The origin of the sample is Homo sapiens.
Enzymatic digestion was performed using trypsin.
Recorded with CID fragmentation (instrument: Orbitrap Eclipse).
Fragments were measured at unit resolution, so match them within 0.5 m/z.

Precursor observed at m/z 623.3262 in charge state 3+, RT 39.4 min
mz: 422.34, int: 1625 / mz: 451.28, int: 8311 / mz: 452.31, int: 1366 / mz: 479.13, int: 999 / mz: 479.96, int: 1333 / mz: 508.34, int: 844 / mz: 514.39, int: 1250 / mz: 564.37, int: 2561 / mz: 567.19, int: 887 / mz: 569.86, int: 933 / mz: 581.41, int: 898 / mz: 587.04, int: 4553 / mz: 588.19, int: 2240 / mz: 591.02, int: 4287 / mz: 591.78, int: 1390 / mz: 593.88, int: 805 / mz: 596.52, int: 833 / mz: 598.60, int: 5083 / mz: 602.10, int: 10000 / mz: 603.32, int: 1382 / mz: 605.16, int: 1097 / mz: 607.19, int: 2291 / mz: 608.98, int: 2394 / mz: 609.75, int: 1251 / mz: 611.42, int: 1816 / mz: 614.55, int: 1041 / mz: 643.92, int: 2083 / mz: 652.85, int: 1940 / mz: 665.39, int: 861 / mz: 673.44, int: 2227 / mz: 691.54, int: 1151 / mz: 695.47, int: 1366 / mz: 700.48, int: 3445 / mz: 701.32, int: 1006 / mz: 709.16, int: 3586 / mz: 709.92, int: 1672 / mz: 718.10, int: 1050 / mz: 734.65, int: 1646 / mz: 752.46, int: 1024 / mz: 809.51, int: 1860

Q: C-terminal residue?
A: Lysine [K].

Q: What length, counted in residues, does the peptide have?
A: It has 14 residues.

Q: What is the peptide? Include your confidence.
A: YSNSALGHVNC[+57.0215]TIK[+304.2071]
Probability: 99%
Competing matches: none in contention

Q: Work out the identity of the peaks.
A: 451.28 [y_1], 452.31 [y_1 13C], 564.37 [y_2], 602.10 [b_11++], 652.85 [b_12++], 665.39 [y_3], 673.44 [y_9++], 709.16 [y_10++ or b_13++], 752.46 [y_11++], 809.51 [y_12++]

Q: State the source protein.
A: Reticulon-4 (RTN4, Q9NQC3), residues 1091 to 1104.

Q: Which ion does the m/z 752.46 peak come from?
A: Peak at m/z 752.46, assigned y_11++: the last 11 residues (SALGHVNCTIK), charge 2+.

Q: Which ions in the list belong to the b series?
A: b11 and b12.